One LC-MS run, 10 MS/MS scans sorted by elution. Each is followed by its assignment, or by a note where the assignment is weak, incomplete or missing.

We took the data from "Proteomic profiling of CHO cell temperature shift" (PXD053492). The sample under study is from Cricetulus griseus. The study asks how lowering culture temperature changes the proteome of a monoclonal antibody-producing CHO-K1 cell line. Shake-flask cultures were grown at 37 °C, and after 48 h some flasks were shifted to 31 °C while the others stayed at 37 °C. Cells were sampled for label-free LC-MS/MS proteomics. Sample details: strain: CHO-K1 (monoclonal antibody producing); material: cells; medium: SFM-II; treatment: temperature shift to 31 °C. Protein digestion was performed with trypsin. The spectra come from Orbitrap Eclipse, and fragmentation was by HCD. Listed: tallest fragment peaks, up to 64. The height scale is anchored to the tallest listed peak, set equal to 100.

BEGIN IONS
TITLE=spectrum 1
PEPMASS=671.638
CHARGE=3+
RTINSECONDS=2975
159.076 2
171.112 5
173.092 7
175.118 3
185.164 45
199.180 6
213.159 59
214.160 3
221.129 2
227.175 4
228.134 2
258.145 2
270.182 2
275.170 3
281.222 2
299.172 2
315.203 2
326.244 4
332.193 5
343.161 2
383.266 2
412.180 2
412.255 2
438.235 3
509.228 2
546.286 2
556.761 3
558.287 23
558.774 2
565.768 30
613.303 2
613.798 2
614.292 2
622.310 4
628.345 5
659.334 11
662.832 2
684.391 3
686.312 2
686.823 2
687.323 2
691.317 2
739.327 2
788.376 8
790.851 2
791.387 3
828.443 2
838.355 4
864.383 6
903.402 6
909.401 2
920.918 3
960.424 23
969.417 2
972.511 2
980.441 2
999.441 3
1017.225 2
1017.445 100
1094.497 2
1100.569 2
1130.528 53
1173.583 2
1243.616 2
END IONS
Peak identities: 173.092 = b2, 790.851 = y14^2+, 838.355 = y7, 864.383 = y15^2+, 909.401 = y8, 920.918 = y16^2+, 980.441 = y9, 1094.497 = y10
Candidate: TALFENDKNAATENESMK
Estimated probability: 90%
Mods: none
Measured neutral mass: 2011.892 Da
Likely co-fragmented peptide: VLIGGDETPEGQK, charge 2, m/z 671.84; its peaks: 213.159 = b2, 275.170 = y2, 326.244 = b3, 332.193 = y3, 383.266 = b4, 558.287 = y5, 659.334 = y6, 788.376 = y7, 903.402 = y8, 960.424 = y9, 1017.445 = y10, 1130.528 = y11, 1243.616 = y12

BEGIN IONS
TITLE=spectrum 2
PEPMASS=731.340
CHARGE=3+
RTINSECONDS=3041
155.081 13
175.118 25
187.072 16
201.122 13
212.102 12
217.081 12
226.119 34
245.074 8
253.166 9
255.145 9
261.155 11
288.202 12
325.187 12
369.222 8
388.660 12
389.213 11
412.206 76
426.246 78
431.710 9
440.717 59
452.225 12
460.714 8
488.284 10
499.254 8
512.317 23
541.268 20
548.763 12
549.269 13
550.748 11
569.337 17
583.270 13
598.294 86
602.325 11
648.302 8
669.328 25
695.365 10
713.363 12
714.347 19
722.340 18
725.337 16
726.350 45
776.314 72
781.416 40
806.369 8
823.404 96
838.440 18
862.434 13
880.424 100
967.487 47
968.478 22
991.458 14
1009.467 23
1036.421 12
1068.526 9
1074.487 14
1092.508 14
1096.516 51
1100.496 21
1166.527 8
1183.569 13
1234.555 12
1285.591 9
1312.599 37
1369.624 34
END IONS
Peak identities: 155.081 = int GP, 175.118 = y1, 187.072 = int GE, 212.102 = int GPG, 217.081 = int ES, 226.119 = int PGA, 253.166 = b2-NH3, 255.145 = y2-NH3, 325.187 = b6-NH3^2+, 369.222 = y3, 412.206 = y9^2+, 426.246 = y4, 431.710 = y10-H2O^2+, 440.717 = y10^2+, 512.317 = b4, 541.268 = y5, 548.763 = b10^2+, 549.269 = b10^2+ M+1, 569.337 = b5, 583.270 = b11-H2O^2+, 598.294 = y6, 669.328 = y7, 725.337 = p-H2O^3+, 726.350 = y8, 781.416 = b7, 806.369 = y9-NH3, 823.404 = y9, 838.440 = b8, 880.424 = y10, 967.487 = b9, 991.458 = y11-H2O, 1009.467 = y11, 1068.526 = a10, 1096.516 = b10, 1166.527 = b11-NH3, 1183.569 = b11, 1312.599 = b12, 1369.624 = b13
Candidate: LRELGPDGEESEGPGAGDGPPR
Estimated probability: 99%
Mods: none
Measured neutral mass: 2190.998 Da

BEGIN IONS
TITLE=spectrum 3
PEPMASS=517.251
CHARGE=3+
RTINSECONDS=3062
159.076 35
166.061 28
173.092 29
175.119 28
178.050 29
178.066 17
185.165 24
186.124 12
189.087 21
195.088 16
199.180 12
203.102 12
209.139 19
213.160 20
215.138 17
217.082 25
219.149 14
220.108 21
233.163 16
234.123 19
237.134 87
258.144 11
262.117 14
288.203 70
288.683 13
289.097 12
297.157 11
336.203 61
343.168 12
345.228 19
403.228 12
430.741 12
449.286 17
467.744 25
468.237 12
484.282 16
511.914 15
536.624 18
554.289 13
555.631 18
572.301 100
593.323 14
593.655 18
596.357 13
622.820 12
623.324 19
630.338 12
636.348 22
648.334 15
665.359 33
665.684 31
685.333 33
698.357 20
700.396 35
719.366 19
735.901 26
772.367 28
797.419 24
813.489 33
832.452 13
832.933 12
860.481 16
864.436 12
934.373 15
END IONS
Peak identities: 175.119 = y1, 288.203 = y2, 289.097 = b2, 403.228 = y3, 430.741 = y7^2+, 622.820 = y10-NH3^2+, 860.481 = y7
Candidate: C[Carbamidomethyl]QQC[Carbamidomethyl]ISELKDIR
Estimated probability: 90%
Mods: carbamidomethylation on C1 and carbamidomethylation on C4
Measured neutral mass: 1548.731 Da

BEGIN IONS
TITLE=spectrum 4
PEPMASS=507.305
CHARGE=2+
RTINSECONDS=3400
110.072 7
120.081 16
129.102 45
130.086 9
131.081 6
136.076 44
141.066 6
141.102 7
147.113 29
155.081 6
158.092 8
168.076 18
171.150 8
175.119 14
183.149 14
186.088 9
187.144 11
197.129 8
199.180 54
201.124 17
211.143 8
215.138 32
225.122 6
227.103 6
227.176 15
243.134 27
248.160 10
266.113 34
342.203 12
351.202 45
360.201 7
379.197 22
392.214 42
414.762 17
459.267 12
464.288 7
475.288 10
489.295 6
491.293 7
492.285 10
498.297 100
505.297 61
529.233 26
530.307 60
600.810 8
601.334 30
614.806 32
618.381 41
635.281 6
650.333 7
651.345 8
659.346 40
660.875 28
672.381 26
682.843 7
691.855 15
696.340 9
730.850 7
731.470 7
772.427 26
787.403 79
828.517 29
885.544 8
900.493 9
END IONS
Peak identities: 129.102 = y1-H2O, 130.086 = y1-NH3, 147.113 = y1, 158.092 = a2, 168.076 = b2-H2O, 186.088 = b2, 248.160 = y2, 266.113 = b3-NH3, 379.197 = b4-NH3, 392.214 = y4, 414.762 = y8^2+, 491.293 = b5-H2O, 492.285 = b5-NH3, 498.297 = p-H2O^2+, 505.297 = y5, 618.381 = y6, 731.470 = y7, 828.517 = y8, 885.544 = y9
Candidate: QGPLLIGSTK
Estimated probability: 90%
Mods: none
Measured neutral mass: 1012.595 Da
Likely co-fragmented peptide: ELLEAVNAR, charge 2, m/z 507.78; its peaks: 175.119 = y1, 243.134 = b2, 360.201 = y3, 459.267 = y4, 530.307 = y5, 659.346 = y6, 772.427 = y7

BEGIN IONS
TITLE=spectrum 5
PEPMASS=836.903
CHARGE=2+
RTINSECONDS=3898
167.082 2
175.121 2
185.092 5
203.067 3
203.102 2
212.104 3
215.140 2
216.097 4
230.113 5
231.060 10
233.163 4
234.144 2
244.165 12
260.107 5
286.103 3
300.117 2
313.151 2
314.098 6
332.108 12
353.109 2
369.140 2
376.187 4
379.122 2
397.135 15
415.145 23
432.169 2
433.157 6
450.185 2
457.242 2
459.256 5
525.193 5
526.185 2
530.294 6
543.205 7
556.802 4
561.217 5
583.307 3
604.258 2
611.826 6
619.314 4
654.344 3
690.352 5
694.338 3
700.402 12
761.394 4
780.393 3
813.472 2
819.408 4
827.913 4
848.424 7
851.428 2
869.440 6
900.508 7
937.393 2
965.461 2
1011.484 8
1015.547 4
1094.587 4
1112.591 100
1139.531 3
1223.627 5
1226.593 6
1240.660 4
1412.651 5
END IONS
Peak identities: 175.121 = y1, 233.163 = a2, 376.187 = b3, 619.314 = y6, 690.352 = y7, 761.394 = y8, 848.424 = y9, 1011.484 = y10, 1139.531 = y11, 1226.593 = y12, 1412.651 = y14
Candidate: FLDASQYSAAGNSSVR
Estimated probability: 90%
Mods: none
Measured neutral mass: 1671.791 Da

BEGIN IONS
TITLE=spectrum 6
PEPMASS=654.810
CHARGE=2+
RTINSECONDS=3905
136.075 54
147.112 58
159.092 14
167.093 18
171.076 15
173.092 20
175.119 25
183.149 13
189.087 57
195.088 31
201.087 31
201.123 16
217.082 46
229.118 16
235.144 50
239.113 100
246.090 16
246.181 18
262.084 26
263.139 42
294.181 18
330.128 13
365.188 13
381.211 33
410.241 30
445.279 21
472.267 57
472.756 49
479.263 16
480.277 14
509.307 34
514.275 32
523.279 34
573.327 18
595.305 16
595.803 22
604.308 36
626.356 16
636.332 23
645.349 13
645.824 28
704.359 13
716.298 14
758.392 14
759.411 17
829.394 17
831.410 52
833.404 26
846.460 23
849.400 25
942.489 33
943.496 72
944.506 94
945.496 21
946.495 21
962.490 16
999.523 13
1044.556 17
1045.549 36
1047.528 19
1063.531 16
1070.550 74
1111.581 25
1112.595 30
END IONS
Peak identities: 147.112 = y1, 246.181 = y2, 262.084 = b2, 472.267 = y4, 573.327 = y5, 704.359 = y6, 833.404 = y7, 946.495 = y8, 1047.528 = y9
Candidate: M[Oxidation]NTLEMTPEVK
Estimated probability: 75%
Other possibilities: MNTLEM[Oxidation]TPEVK (confidence 15%)
The site of the modification is ambiguous.
Measured neutral mass: 1307.605 Da
Likely co-fragmented peptide: THSDQFLVSFK, charge 2, m/z 654.83; its peaks: 239.113 = b2, 294.181 = y2, 381.211 = y3, 480.277 = y4, 716.298 = b6, 1070.550 = y9

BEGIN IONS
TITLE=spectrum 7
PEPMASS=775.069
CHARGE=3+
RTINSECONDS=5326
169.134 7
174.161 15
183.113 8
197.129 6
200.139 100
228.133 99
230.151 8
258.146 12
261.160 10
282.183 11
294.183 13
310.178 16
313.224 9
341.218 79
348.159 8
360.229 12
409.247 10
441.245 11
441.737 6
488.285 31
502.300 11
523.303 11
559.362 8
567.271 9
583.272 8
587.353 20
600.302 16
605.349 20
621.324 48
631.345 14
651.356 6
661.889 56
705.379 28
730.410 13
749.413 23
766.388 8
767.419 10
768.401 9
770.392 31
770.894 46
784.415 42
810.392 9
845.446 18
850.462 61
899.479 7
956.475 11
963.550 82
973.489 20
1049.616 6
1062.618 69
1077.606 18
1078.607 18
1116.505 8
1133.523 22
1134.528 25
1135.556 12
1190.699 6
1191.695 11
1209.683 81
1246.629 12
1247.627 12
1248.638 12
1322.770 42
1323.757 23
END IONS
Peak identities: 258.146 = y2-NH3, 313.224 = b3, 441.245 = b8^2+, 502.300 = y4, 567.271 = y9^2+, 631.345 = y5, 730.410 = y6, 770.392 = y13^2+, 770.894 = y13^2+ M+1, 784.415 = b7, 845.446 = y7, 956.475 = y8-NH3, 973.489 = y8, 1077.606 = b10, 1078.607 = b10 M+1, 1116.505 = y9-NH3, 1133.523 = y9, 1134.528 = y9 M+1, 1190.699 = b11, 1246.629 = y10, 1247.627 = y10 M+1, 1248.638 = y10 M+2
Candidate: ALKDENLPPVIC[Carbamidomethyl]QDVENLQK
Estimated probability: 98%
Mods: carbamidomethylation on C12
Measured neutral mass: 2322.185 Da
Likely co-fragmented peptide: NILFVITKPDVYK, charge 2, m/z 775.45; its peaks: 228.133 = b2, 310.178 = y2, 341.218 = b3, 409.247 = y3, 621.324 = y5, 963.550 = y8, 1062.618 = y9

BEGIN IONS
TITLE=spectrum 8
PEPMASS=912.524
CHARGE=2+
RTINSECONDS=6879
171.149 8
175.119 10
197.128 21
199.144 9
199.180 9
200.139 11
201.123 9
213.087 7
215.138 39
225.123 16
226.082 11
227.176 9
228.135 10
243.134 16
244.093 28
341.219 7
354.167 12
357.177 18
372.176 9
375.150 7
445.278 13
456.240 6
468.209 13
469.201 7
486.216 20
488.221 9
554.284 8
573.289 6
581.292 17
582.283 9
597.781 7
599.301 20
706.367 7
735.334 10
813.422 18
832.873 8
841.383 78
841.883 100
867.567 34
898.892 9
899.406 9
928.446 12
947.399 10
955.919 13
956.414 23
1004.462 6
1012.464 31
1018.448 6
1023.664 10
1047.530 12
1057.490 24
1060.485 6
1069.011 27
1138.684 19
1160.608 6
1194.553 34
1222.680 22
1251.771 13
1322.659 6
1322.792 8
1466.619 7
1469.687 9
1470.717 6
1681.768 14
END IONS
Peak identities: 171.149 = a2, 199.144 = b2, 445.278 = y4, 573.289 = b6, 867.567 = y8, 1023.664 = y10, 1138.684 = y11, 1251.771 = y12
Candidate: VVSSEALDGVPILVLANK
Estimated probability: 90%
Mods: none
Measured neutral mass: 1823.033 Da
Likely co-fragmented peptide: EIENIILNDPDFQHEDYNFLTR, charge 3, m/z 912.43; its peaks: 175.119 = y1, 243.134 = b2, 372.176 = b3, 599.301 = b5, 813.422 = y6, 1057.490 = y8, 1194.553 = y9, 1469.687 = y11, 1681.768 = y13

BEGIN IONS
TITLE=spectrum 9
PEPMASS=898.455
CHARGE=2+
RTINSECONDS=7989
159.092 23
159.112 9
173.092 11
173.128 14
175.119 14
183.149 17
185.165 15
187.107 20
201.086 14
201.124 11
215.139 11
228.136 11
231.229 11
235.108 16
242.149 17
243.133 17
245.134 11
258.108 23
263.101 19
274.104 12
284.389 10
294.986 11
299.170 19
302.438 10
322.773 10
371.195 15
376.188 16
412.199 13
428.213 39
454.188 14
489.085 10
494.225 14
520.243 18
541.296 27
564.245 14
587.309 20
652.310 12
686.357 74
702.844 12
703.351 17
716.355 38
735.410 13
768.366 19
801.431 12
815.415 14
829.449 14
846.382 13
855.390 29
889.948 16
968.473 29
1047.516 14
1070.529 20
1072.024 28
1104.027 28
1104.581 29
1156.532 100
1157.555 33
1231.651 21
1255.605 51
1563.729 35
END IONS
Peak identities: 299.170 = b3, 371.195 = int QEL, 376.188 = int IFD, 428.213 = b4, 494.225 = y4, 541.296 = b5, 855.390 = y7, 968.473 = y8, 1156.532 = y10, 1255.605 = y11
Candidate: AVQELVGMIFDVESMK
Estimated probability: 90%
Mods: none
Measured neutral mass: 1794.895 Da

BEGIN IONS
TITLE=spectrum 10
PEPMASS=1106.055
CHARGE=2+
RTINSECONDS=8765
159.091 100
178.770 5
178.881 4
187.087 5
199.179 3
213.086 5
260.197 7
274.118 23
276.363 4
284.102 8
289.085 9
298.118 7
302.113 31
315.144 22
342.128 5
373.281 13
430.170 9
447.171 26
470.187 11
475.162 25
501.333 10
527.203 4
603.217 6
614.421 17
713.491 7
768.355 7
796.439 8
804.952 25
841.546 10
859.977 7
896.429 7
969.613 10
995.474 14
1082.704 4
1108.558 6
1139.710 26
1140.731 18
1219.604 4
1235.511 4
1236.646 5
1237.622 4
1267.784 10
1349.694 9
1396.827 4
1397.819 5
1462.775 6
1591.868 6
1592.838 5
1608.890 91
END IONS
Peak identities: 159.091 = imm. W, 213.086 = int PD, 260.197 = y2, 274.118 = int DW-CO, 289.085 = b2, 302.113 = int DW, 315.144 = int WQ, 342.128 = int PDE, 373.281 = y3, 430.170 = int DWQ, 447.171 = a3, 470.187 = int QPDE, 475.162 = b3, 501.333 = y4, 603.217 = b4, 614.421 = y5, 713.491 = y6, 796.439 = y14-NH3^2+, 804.952 = y14^2+, 841.546 = y7, 859.977 = y15-H2O^2+, 969.613 = y8, 1082.704 = y9, 1139.710 = y10, 1267.784 = y11, 1396.827 = y12, 1397.819 = y12 M+1, 1591.868 = y14-NH3, 1608.890 = y14
Candidate: [Acetyl]-MDWQPDEQGLQQVLQLLK
Estimated probability: 99%
Mods: acetylation on the N-terminus
Measured neutral mass: 2210.095 Da